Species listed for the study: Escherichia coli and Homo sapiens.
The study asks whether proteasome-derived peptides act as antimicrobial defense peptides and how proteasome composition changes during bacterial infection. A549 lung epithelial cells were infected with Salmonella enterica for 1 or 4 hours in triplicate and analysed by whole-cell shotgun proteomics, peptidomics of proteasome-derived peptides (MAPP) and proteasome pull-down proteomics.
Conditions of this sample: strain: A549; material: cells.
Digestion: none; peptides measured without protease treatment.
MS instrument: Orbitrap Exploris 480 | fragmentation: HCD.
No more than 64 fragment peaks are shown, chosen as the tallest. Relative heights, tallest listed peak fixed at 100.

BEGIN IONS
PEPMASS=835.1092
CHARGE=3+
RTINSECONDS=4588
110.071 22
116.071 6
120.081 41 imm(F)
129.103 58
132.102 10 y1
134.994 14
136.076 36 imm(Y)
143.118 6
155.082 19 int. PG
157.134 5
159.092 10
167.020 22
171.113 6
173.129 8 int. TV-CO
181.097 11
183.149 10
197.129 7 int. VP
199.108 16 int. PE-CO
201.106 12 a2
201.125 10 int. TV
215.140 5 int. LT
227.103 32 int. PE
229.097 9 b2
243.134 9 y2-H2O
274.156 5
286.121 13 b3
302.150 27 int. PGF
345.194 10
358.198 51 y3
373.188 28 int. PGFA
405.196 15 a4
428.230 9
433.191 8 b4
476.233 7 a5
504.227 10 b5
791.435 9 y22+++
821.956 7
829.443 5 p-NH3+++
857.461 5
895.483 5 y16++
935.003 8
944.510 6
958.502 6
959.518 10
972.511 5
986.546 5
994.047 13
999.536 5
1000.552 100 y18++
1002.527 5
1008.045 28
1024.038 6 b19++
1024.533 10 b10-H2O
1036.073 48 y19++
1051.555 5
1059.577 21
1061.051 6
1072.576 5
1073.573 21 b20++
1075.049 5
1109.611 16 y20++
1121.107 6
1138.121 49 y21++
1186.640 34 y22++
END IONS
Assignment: MPGFAPLTARGSQQYRALTVPEL, probability 0.90
Chemical formula: C112H179N31O32S
Calculated mass: 2502.3053 Da
Error: +0.2 ppm
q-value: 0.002
Precursor neutral mass: 2502.306 Da